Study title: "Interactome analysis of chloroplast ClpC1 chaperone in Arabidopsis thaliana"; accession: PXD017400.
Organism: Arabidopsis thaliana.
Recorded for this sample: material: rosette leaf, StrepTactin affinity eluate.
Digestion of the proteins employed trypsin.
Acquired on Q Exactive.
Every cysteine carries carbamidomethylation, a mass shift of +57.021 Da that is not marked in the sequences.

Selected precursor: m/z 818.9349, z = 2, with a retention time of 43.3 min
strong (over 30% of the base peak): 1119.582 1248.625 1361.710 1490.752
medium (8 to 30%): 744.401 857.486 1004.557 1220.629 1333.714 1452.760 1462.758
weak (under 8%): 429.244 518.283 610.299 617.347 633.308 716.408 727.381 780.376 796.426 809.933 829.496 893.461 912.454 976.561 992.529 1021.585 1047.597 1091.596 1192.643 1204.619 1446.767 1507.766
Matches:
1. [Formyl]-RPYTVVLFDEIEK	likely
Observed mass: 1635.855 Da
Peak annotations: 1248.625 is b10, 1119.582 is b9, 1490.752 is b12, 1361.710 is b11, 857.486 is b7, 744.401 is b6, 1333.714 is a11, 1462.758 is a12, 1220.629 is a10, 1004.557 is b8, 1452.760 is y12, 518.283 is y4, 809.933 is prec-H2O^2, 893.461 is y7, 429.244 is b7^2, 780.376 is y6, 633.308 is y5, 992.529 is y8, 716.408 is a6, 976.561 is a8, 829.496 is a7, 1091.596 is y9, 1192.643 is y10, 727.381 is b6-NH3